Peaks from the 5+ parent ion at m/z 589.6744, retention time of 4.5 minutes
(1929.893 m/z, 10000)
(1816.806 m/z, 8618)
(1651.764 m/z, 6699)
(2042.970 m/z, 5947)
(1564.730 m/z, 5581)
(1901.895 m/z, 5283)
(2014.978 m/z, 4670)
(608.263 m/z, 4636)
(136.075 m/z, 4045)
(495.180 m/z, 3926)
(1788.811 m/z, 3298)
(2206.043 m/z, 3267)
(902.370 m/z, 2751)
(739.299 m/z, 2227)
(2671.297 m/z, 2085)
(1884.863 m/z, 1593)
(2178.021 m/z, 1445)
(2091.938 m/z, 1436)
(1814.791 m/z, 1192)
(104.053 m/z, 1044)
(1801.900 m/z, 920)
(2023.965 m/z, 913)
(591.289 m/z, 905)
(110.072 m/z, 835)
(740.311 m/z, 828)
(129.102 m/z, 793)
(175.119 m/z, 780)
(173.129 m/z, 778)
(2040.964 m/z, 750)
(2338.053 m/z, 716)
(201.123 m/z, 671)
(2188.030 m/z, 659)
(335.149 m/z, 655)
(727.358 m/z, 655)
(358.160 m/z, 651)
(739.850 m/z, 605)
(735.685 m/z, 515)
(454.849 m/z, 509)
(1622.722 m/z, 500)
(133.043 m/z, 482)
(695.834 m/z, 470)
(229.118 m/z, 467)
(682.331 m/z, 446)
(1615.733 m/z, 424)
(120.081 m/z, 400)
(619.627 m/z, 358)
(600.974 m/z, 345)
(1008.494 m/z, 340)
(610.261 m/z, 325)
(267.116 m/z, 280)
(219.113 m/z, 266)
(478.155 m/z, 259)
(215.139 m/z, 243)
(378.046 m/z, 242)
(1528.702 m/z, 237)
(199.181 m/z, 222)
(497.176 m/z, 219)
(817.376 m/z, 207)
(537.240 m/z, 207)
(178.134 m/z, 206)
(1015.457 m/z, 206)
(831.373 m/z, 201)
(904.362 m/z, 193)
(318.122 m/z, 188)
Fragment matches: 175.119 [y1 +R] | 335.149 [y2 +C[+57.0215]] | 495.180 [y3 +C[+57.0215]] | 608.263 [y4 +L] | 739.299 [y5 +M] | 902.370 [y6 +Y] | 1015.457 [y7 +L] | 1622.722 [b14] | 1816.806 [b16 +GH] | 1929.893 [b17 +L] | 2042.970 [b18 +L] | 2206.043 [b19 +Y] | 318.122 [y2-NH3] | 478.155 [y3-NH3] | 831.373 [b15-H2O++] | 2188.030 [b19-H2O] | 1788.811 [a16] | 1901.895 [a17] | 2014.978 [a18] | 104.053 [imm. M] | 110.072 [imm. H] | 133.043 [imm. C(cam)] | 136.075 [imm. Y]
Proposed peptides:
1) GC[+57.0215]KGRERMNGTC[+57.0215]SKGHLLYMLC[+57.0215]C[+57.0215]R [90%]
PTMs: carbamidomethylation on C2, carbamidomethylation on C12, carbamidomethylation on C22 and carbamidomethylation on C23
Formula: C117H198N42O35S6
Calculated mass: 2943.3329 Da
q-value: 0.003
Protein: Alpha-defensin 24 (Defa24, Q5G865)
Taxon: Mus musculus

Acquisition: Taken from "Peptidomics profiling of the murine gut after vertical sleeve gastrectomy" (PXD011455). Species of origin: Mus musculus. The study asks whether raised plasma GLP-1 and PYY after bariatric surgery come from changes in gut hormone production. Peptides were profiled in stomach, intestinal regions and pancreas of mice after vertical sleeve gastrectomy or sham surgery. The peptides were not produced by a protease digestion step. Recorded on Q Exactive.